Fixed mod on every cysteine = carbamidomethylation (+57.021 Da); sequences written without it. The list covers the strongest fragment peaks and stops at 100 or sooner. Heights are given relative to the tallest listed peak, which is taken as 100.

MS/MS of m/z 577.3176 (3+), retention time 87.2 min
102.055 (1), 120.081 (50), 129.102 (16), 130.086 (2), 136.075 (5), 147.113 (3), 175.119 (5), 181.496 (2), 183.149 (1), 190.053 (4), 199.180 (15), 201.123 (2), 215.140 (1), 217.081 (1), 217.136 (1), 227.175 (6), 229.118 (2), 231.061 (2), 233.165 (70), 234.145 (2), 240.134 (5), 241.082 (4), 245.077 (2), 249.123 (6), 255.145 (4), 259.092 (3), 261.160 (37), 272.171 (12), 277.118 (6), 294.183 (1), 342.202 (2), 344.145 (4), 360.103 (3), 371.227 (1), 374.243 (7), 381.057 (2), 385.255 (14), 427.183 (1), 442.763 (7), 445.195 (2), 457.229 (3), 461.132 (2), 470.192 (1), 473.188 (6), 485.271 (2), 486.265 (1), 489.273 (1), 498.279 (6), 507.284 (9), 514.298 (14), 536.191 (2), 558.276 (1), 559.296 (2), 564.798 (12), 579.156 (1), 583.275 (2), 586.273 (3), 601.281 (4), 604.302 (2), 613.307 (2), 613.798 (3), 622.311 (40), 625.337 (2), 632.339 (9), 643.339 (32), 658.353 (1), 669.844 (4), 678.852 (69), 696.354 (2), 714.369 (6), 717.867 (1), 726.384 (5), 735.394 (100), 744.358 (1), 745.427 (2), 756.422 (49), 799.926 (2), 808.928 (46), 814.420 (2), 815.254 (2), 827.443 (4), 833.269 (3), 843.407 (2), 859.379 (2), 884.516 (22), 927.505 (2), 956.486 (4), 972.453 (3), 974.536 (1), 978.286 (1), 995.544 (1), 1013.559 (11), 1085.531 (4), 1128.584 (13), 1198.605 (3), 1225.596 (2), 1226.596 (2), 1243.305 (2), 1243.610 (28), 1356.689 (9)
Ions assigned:
y1	175.119
y2	272.171
y3	385.255
y4	514.298
y5	643.339
y6	756.422
y7	884.516
y7++	442.763
y8	1013.559
y8++	507.284
y9	1128.584
y9++	564.798
y10	1243.610
y10++	622.311
y11	1356.689
y11++	678.852
y12++	735.394
y13++	808.928
b2	261.160
b3	374.243
y2-NH3	255.145
y8-H2O	995.544
y8-H2O++	498.279
y10-H2O	1225.596
y10-NH3	1226.596
y10-H2O++	613.307
y10-NH3++	613.798
y11-H2O++	669.844
y12-H2O++	726.384
y13-H2O++	799.926
a2	233.165
int LL-CO	199.180
int LD-CO	201.123
int DE-CO	217.081
int LL	227.175
int LD	229.118
int DD	231.061
int EE-H2O	241.082
int DE	245.077
int EE	259.092
int LLD	342.202
int LDD	344.145
int DDE	360.103
int EKL	371.227
int LLDD	457.229
int LDDE	473.188
int FLLD	489.273
immonium E	102.055
immonium F	120.081
Possible sequences:
* IFLLDDEKLEELPR, probability 99%
Elemental formula: C79H128N18O25
Calculated mass: 1728.9298 Da
Error: +0.7 ppm
Backbone bonds with an ion: 13 of 13
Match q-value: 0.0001
Protein match: ABC transporter B family member 29, chloroplastic (KIW84_062233, A0A9D4W4J0)
Species: Pisum sativum
Residues whose order the peaks leave open: none

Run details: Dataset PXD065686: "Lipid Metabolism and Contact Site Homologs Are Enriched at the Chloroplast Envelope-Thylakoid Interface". Taxon: Lathyrus oleraceus. Conditions of this sample: material: chloroplast membrane fraction; extract: sucrose gradient membrane fraction, in-gel tryptic digest. Proteins were subjected to digestion with trypsin. The instrument in this experiment was Orbitrap Eclipse.